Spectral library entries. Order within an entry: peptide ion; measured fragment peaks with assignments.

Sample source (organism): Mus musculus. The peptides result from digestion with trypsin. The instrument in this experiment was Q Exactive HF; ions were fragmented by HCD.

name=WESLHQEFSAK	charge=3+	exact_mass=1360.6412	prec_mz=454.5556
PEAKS
'101.071','11' imm(Q);
'102.055','18' imm(E);
'104.053','7';
'110.072','52' imm(H);
'120.066','6';
'120.081','38' imm(F);
'129.103','60' y1-H2O;
'130.065','9';
'130.086','44' y1-NH3;
'132.081','29';
'136.076','44';
'143.118','12';
'147.113','60' y1;
'159.092','54' imm(W);
'170.060','100';
'171.113','7';
'173.129','11';
'183.150','6';
'187.144','7';
'189.087','7';
'197.129','7';
'201.087','6';
'202.083','6';
'213.154','10';
'216.102','9';
'217.081','8';
'218.150','13' y2;
'222.121','6';
'258.149','9';
'305.182','10' y3;
'314.182','8';
'317.219','7';
'325.685','16';
'342.177','12';
'351.209','15';
'388.255','9';
'423.709','28' y7^2;
'427.271','7';
'440.228','7';
'444.220','24';
'448.880','9' p-NH3^3;
'452.252','9' y4;
'501.340','15';
'515.299','9';
'523.767','9' y9^2;
'543.290','21';
'556.289','7';
'579.285','16' y10-H2O^2;
'581.289','12' y5;
'588.290','11' y10^2;
'599.326','9';
'627.318','11';
'630.384','10';
'648.352','7';
'650.365','13';
'692.325','10' y6-NH3;
'701.416','16';
'709.354','17' y6;
'717.415','16';
'762.392','7';
'818.462','6';
'846.411','10' y7;
'860.407','7';
'871.519','7'
Chance of being right: 0.99

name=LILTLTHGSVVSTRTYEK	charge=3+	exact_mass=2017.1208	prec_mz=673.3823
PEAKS
'101.071','7';
'102.055','7' imm(E);
'104.053','8';
'110.072','17' imm(H);
'120.081','12';
'129.102','24' y1-H2O;
'130.086','13' y1-NH3;
'136.076','59' imm(Y);
'147.113','31' y1;
'156.077','20';
'199.180','100' a2;
'215.139','10' internal LT;
'227.175','52' b2;
'245.077','17';
'255.145','15';
'258.108','8';
'258.145','9' y2-H2O;
'279.097','19';
'279.134','12';
'310.176','15';
'310.213','7';
'346.139','8';
'357.250','45';
'364.150','11';
'457.242','8';
'519.172','8';
'520.176','8';
'552.318','7';
'553.321','8';
'560.298','7' y15^3;
'597.993','17' y16^3;
'609.337','12';
'610.340','16';
'613.823','8' y11^2;
'632.851','7';
'655.308','24';
'656.298','7';
'665.367','7';
'667.351','7';
'682.352','28' y12^2;
'696.366','15' y5;
'697.372','21';
'732.877','29' y13^2;
'789.421','22' y14^2;
'823.431','9';
'826.411','7';
'827.415','8';
'832.436','11';
'839.942','48' y15^2;
'869.431','15';
'869.941','18';
'884.447','14' y7;
'887.477','15' y16-H2O^2;
'891.401','7';
'896.484','84' y16^2;
'941.444','6';
'942.449','7';
'943.546','6';
'953.027','8' y17^2;
'953.541','7';
'983.520','10' y8;
'989.554','8';
'1072.579','16';
'1226.640','19' y11
Chance of being right: 0.99

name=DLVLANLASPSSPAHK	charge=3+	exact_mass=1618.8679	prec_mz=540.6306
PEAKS
'101.071','8';
'102.055','23';
'104.053','13';
'110.072','36' imm(H);
'120.081','53';
'129.102','30' y1-H2O;
'130.087','17' y1-NH3;
'136.076','19';
'141.102','3';
'147.113','26' y1;
'157.098','10' internal SP-CO;
'157.133','4' internal LA-CO;
'159.076','7' internal AS;
'159.092','8';
'183.113','8';
'185.092','4' internal SP;
'185.129','10' internal LA;
'185.165','11' internal LV-CO;
'186.087','12' internal AN;
'197.129','7';
'200.139','8' internal NL-CO;
'201.123','100' a2;
'207.113','7';
'213.160','12' internal LV;
'214.035','9';
'215.140','6';
'219.150','14';
'228.135','10' internal NL;
'229.118','65' b2;
'233.165','6';
'261.157','7';
'279.134','3';
'284.171','8' y2;
'299.171','28' internal LAN;
'328.187','18' b3;
'362.194','10' y7^2;
'370.208','4' internal ANLA;
'398.242','4' internal VLAN;
'452.263','14' y4;
'468.916','7';
'492.260','8';
'497.931','7';
'520.288','23';
'548.270','10';
'569.821','11';
'585.299','7';
'603.285','8';
'612.311','7';
'626.333','11' y6;
'638.348','3';
'663.295','11';
'664.307','4';
'705.361','6';
'707.349','7';
'723.381','43' y7;
'776.378','12';
'791.401','9';
'810.412','45' y8;
'863.443','8' y9-H2O;
'864.929','5';
'865.437','8';
'881.448','26' y9;
'908.950','7';
'994.531','8' y10
Chance of being right: 0.99

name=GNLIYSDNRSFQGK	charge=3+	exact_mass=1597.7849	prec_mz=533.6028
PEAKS
'101.071','19' imm(Q);
'102.056','17';
'110.072','36';
'115.087','12';
'120.081','31' imm(F);
'127.050','14';
'129.102','49' y1-H2O;
'130.087','28' y1-NH3;
'136.076','53' imm(Y);
'143.082','14';
'147.113','45' y1;
'155.045','16' b2-NH3;
'157.133','12';
'167.154','11';
'169.133','11';
'171.149','14';
'172.072','57' b2;
'173.092','9';
'199.181','16';
'204.134','20' y2;
'223.144','10';
'240.135','18' y4^2;
'249.159','17';
'252.135','33';
'256.130','14';
'257.160','12' a3;
'280.128','10';
'283.139','11';
'285.157','23' b3;
'323.171','15';
'350.212','30';
'351.164','9';
'353.219','25';
'355.193','21';
'412.704','53';
'418.723','22' y7^2;
'466.230','10';
'469.248','19';
'469.778','19';
'503.298','21';
'519.767','75';
'544.280','11' b5-NH3;
'599.310','11';
'600.337','15';
'601.283','96' y10^2;
'648.971','12';
'649.315','9' y11-NH3^2;
'656.413','20';
'657.828','39' y11^2;
'663.365','15';
'699.416','100';
'711.416','17';
'713.880','10';
'714.362','12' y12^2;
'726.304','11';
'727.884','26';
'751.410','14';
'770.445','10';
'807.372','8';
'823.385','11';
'836.427','8';
'841.499','14';
'998.426','9';
'1038.499','16' y9
Chance of being right: 0.99